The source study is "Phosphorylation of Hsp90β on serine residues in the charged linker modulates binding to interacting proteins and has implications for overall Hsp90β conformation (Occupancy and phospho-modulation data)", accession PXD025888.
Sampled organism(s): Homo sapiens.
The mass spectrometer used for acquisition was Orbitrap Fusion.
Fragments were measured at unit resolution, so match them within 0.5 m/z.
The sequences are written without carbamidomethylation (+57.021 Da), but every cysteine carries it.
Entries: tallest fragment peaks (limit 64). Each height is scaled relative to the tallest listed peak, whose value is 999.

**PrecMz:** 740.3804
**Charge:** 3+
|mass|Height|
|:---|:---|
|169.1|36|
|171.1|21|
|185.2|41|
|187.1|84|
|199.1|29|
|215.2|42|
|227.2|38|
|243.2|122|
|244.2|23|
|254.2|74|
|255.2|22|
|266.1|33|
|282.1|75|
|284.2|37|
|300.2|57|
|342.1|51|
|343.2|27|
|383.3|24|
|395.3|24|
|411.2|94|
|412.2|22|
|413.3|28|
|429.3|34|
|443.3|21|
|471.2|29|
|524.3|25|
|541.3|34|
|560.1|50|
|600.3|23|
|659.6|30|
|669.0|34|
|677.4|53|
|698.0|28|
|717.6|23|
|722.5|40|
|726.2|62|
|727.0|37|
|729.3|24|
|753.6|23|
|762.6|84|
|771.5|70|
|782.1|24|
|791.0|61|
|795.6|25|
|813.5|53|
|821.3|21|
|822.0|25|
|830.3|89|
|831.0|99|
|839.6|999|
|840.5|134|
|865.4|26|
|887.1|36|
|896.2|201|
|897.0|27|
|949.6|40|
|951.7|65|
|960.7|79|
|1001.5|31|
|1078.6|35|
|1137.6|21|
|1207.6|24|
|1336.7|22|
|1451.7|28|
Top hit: EGLELPEDEEEK[+8.0142]K[+8.0142]K[+8.0142]QEEK[+8.0142]
Confidence in the match: 0.99
Modifications: a heavy SILAC label on K12, a heavy SILAC label on K13, a heavy SILAC label on K14 and a heavy SILAC label on K18; Molecular formula: C68[13C]24H151N15[15N]8O38; Mass error: +1.6 ppm; Bonds covered: 15 of 17; Neutral mass: 2218.119 Da
Assigned peaks:
mz,ion
839.6,y13^2+
896.2,y14^2+
411.2,b4-H2O
187.1,b2
960.7,y15^2+
282.1,b3-H2O
791.0,y12^2+
300.2,b3
813.5,y6
677.4,y5
949.6,y7
284.2,y2
169.1,b2-H2O
1078.6,y8
669.0,y10^2+
541.3,y4
429.3,b4
266.1,y2-H2O
1451.7,y11
413.3,y3
865.4,b8-H2O
795.6,y6-H2O
1207.6,y9
395.3,y3-H2O
412.2,b4-H2O isotope
1336.7,y10